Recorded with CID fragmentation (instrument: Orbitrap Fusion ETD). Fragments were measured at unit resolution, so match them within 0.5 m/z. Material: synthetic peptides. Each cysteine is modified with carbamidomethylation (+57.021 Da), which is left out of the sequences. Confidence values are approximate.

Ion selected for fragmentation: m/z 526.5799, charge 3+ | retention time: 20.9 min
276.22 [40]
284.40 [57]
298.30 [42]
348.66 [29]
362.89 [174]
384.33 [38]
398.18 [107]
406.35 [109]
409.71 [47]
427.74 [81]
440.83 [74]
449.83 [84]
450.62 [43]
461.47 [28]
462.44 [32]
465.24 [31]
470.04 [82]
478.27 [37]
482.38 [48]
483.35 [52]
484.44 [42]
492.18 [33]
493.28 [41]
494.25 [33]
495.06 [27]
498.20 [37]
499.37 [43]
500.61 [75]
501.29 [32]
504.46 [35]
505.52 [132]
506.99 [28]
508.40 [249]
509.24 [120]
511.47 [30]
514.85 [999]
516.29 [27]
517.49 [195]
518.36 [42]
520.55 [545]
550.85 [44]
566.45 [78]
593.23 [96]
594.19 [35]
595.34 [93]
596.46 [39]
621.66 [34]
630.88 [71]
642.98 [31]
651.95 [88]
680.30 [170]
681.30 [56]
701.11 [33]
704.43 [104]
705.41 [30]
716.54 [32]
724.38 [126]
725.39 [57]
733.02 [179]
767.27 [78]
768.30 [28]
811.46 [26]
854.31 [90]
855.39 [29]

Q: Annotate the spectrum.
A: 276.22 y2 +EK; 478.27 y4 +SD; 593.23 y5 +D; 680.30 y6 +S; 767.27 y7 +S; 854.31 y8 +S; 427.74 y8++; 492.18 y9++ +E; 595.34 b5; 724.38 b6 +E; 362.89 b6++; 811.46 b7 +S; 406.35 b7++; 449.83 b8++ +S; 493.28 b9++ +S; 651.95 b12++ +DSD; 465.24 b4-NH3; 520.55 precursor-H2O+++; 596.46 b5 isotope; 681.30 y6 isotope; 725.39 b6 isotope; 768.30 y7 isotope; 855.39 y8 isotope

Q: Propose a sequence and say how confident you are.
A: PRDLLESSSDSDEK - firm, 99%

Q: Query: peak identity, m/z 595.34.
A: m/z 595.34: b5, the first 5 residues (PRDLL), charge 1+.

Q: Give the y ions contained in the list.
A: y2, y4, y5, y6, y7, y8 and y9.

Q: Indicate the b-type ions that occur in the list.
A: b5, b6, b7, b8, b9 and b12.